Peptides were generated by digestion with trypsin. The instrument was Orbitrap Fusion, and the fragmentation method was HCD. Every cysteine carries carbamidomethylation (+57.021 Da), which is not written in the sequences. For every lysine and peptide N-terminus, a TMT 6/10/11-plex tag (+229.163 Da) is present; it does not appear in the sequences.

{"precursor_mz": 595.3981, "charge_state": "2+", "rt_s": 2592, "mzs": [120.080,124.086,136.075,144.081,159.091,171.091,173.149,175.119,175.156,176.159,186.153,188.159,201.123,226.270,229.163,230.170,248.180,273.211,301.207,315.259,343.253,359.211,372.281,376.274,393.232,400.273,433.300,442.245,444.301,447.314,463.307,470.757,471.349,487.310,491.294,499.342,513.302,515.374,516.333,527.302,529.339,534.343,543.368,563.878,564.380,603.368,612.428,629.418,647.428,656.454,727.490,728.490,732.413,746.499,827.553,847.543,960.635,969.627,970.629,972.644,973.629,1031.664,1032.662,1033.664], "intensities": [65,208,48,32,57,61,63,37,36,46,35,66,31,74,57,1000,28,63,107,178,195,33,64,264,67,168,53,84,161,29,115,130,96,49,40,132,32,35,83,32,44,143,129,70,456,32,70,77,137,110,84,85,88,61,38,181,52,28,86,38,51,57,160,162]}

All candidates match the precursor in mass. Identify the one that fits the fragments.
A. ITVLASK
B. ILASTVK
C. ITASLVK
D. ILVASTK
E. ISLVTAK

Pick A, ITVLASK.

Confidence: confident
Assigned peaks: y1 (376.274); y2 (463.307); y3 (534.343); y4 (647.428); y5 (746.499); y6 (847.543); b1 (343.253); b2 (444.301); b3 (543.368); b4 (656.454); b5 (727.490); y3-H2O (516.333); y4-H2O (629.418); y5-H2O (728.490); a1 (315.259); a3 (515.374); intact tag (230.170)